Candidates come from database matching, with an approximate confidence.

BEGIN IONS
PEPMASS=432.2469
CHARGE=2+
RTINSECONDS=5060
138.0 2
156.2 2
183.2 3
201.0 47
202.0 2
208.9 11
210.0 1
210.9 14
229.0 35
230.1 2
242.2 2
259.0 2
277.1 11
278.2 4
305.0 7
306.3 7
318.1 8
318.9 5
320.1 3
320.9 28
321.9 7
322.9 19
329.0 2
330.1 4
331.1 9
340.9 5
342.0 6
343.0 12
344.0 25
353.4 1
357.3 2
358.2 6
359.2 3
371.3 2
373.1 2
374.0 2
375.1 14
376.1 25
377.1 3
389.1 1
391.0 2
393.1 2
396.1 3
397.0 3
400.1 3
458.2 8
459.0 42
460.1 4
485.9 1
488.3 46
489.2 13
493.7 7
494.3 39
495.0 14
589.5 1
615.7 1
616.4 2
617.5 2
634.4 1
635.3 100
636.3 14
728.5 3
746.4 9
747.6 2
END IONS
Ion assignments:
* 201.0 = a2
* 229.0 = b2
* 318.1 = y5²⁺
* 375.1 = y3
* 376.1 = b3
* 377.1 = b3 isotope
* 488.3 = y4
* 635.3 = y5
* 636.3 = y5 isotope
* 728.5 = b6-H2O
* 746.4 = b6
Interpretation: DLFIKEV
Estimated probability: 85%
Next best: DLFLKEV [15%]
The sequence fits with Ile and with Leu.
Modifications: none; Formula: C41H66N8O12; Monoisotopic mass: 862.4800 Da; Backbone bonds with an ion: 4 of 6

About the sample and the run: This one is from Schizosaccharomyces pombe OY26. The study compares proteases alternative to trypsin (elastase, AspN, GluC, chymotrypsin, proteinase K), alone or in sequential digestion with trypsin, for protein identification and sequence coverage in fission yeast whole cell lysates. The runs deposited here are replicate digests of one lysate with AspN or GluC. Experimental condition: strain: oy26; material: whole cell lysate; extract: in-gel digest with AspN. Proteolysis was carried out with Asp-N. Peptides were fragmented with CID and the spectra were recorded on LTQ Orbitrap Elite. The fragment scans are low resolution (about ±0.5 m/z).